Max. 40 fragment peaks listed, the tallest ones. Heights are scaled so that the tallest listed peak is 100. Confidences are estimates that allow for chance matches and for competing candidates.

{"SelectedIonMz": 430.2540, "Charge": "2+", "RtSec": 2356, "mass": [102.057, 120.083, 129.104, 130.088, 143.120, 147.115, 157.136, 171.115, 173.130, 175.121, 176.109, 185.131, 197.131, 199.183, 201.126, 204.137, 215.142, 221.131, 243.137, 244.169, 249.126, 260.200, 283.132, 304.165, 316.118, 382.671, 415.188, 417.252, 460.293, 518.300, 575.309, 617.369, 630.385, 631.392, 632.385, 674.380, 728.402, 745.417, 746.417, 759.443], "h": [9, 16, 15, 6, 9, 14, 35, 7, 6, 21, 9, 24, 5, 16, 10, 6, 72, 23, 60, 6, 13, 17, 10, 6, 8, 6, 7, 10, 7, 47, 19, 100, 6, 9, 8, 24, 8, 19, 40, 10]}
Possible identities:
1) LEVTIER (confidence 99%)
Modifications: none; Precursor error: +14.4 ppm; Explained intensity: 52%; Bond coverage: 6 of 6; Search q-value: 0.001; Residues the ladder does not order: none
Fragment annotation: y1 = 175.121 | y2 = 304.165 | y3 = 417.252 | y4 = 518.300 | y5 = 617.369 | y6 = 746.417 | b2 = 243.137 | y6-H2O = 728.402 | a2 = 215.142 | internal-VT-CO = 173.130 | internal-VT = 201.126 | immonium E = 102.057

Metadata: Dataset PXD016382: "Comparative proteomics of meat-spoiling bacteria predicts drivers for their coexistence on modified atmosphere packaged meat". Digestion: trypsin. Fragmentation by HCD; spectra measured on Q Exactive HF-X.